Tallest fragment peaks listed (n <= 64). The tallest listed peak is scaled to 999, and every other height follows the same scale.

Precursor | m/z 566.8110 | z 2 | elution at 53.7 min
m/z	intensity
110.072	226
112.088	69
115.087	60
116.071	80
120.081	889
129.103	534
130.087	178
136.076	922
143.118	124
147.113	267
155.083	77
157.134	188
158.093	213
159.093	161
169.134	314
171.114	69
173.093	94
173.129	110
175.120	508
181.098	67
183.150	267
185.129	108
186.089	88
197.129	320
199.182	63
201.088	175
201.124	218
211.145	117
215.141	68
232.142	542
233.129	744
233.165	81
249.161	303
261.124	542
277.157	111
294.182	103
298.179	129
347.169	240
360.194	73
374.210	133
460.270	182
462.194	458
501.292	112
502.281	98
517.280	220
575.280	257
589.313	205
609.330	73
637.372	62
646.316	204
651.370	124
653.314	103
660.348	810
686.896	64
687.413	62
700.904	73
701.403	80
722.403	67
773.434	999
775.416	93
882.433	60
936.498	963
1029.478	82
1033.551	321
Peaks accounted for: 175.12 (y(1) +R), 460.27 (y(3) +WV), 589.31 (y(4) +E), 660.35 (y(5) +A), 773.43 (y(6) +L), 936.50 (y(7) +Y), 1033.55 (y(8) +P), 517.28 (y(8)^2), 197.13 (b(2) +VP), 360.19 (b(3) +Y), 158.09 (y(1)-NH3), 169.13 (a(2)), 157.13 (internal LA-CO), 173.09 (internal AE-CO), 185.13 (internal LA), 201.09 (internal AE), 233.13 (internal PY-CO), 249.16 (internal YL-CO), 261.12 (internal PY), 277.16 (internal YL), 374.21 (internal PYL), 112.09 (R-NH3 immonium), 136.08 (Y immonium), 159.09 (W immonium)
Candidates:
1. VPYLAEWVR - 99%
Molecular formula: C55H81N13O13 | Theoretical neutral mass: 1131.6077 Da | Backbone bonds with an ion: 7 of 8 | Residues the ladder does not order: W7-V8

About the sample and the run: The protein sample was treated with trypsin for digestion. The peptide ions were fragmented by HCD.